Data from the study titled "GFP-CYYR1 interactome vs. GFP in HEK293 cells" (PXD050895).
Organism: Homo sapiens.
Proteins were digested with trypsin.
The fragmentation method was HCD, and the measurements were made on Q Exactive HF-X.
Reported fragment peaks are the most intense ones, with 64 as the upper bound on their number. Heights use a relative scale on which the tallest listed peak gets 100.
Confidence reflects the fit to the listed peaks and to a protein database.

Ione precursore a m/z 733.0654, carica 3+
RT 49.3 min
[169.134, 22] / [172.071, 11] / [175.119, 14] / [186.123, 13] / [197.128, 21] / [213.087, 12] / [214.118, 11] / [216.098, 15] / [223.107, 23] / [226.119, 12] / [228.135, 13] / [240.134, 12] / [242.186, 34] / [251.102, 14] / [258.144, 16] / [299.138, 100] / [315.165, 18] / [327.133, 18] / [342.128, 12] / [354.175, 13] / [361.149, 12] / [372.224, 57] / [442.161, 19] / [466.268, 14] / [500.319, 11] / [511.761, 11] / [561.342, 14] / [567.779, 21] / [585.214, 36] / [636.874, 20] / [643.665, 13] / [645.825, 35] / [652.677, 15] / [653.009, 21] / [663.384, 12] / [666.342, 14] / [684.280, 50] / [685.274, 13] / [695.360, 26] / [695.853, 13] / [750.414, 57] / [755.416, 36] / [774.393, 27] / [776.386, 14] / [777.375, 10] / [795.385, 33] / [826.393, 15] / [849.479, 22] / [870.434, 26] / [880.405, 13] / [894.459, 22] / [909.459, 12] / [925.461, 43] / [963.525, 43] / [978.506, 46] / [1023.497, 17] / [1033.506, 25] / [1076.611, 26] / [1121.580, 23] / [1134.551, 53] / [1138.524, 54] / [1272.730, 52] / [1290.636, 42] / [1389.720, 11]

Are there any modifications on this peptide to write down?
No modifications to list.

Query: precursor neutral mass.
Using (m/z − 1.00728) × 3, the mass is 2196.174 Da.

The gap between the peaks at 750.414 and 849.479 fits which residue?
The spacing comes out at 99.065. That corresponds to valine (V), residue mass 99.068.

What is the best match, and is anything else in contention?
LKPDEGGEVPVLNVSYKPQK [99%]

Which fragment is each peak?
{"372.224": "y3", "500.319": "y4", "663.384": "y5", "750.414": "y6", "849.479": "y7", "963.525": "y8", "1076.611": "y9", "1272.730": "y11", "636.874": "y11^2", "978.506": "y18^2", "652.677": "y18^3", "242.186": "b2", "826.393": "b8", "925.461": "b9", "511.761": "b10^2", "1121.580": "b11", "258.144": "y2-NH3", "666.342": "b13-NH3^2", "342.128": "internal-PDE", "585.214": "internal-PDEGGE", "653.009": "y18^3+i"}
Looks chimeric with: YYDEVEAEGYVK, charge 2, m/z 732.83; its peaks: b2 327.133, b3 442.161, y4 466.268, y7 795.385, y8 894.459, y9 1023.497, y10 1138.524